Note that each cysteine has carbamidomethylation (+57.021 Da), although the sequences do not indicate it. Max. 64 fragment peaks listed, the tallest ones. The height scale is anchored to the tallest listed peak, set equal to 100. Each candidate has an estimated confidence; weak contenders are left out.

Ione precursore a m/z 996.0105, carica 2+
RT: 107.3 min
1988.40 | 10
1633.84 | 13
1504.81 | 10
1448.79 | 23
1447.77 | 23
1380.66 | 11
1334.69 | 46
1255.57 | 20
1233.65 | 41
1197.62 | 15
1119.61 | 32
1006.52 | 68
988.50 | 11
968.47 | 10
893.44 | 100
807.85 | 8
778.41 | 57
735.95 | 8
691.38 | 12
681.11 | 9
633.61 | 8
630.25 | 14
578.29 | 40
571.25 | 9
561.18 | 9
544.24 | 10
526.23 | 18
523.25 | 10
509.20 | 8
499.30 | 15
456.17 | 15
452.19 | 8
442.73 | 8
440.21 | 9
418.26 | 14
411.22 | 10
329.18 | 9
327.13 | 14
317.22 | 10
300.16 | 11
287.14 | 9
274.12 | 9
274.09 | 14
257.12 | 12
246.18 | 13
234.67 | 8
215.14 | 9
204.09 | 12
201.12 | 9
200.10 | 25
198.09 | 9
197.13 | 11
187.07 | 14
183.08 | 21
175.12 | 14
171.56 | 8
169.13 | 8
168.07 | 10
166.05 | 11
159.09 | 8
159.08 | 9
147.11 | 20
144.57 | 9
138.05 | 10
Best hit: AQGTGELTNLLN[Deamidated]SICTAVK (0.99)
Modifications: deamidation on N12
Elemental formula: C83H143N23O31S
Calculated monoisotopic mass: 1990.0041 Da
Precursor mass error: +1.2 ppm
Explained intensity: 67%
Backbone bonds with an ion: 16 of 18
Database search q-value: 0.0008
From protein: Fructose-1,6-bisphosphatase 1 (fbp1b, A0A8C4GRA8)
Measured neutral mass: 1990.006 Da
Order taken from the database: A1-Q2, G5-E6
Explained peaks: y1 = 147.11, GT internal = 159.08, b2-17 = 183.08, GE internal = 187.07, LT-18 internal = 197.13, b2 = 200.10, SI internal = 201.12, LT internal = 215.14, y2 = 246.18, b3 = 257.12, IC internal = 274.12, QGT internal = 287.14, GEL internal = 300.16, y3 = 317.22, LTN internal = 329.18, y4 = 418.26, b6-18 = 526.23, b6 = 544.24, y5 = 578.29, y6 = 691.38, y7 = 778.41, y8 = 893.44, b10-17 = 968.47, y9-18 = 988.50, y9 = 1006.52, y10 = 1119.61, y11 = 1233.65, y12 = 1334.69, y13 = 1447.77, y13 M+1 = 1448.79, y15 = 1633.84

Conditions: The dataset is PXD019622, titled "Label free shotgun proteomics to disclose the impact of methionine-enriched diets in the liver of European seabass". Taxon: Dicentrarchus labrax. Liver protein extracted in urea/thiourea/CHAPS, 2-D cleanup, SP3 preparation, Trypsin/LysC digestion; nanoLC on 50 cm C18 EASY-Spray column coupled to Q Exactive, positive DDA top-10 HCD; TOP3 precursor-intensity label-free quantification. Sample conditions: material: liver; time: 85 days of feeding. Proteolysis: trypsin. The spectra were recorded on Q Exactive.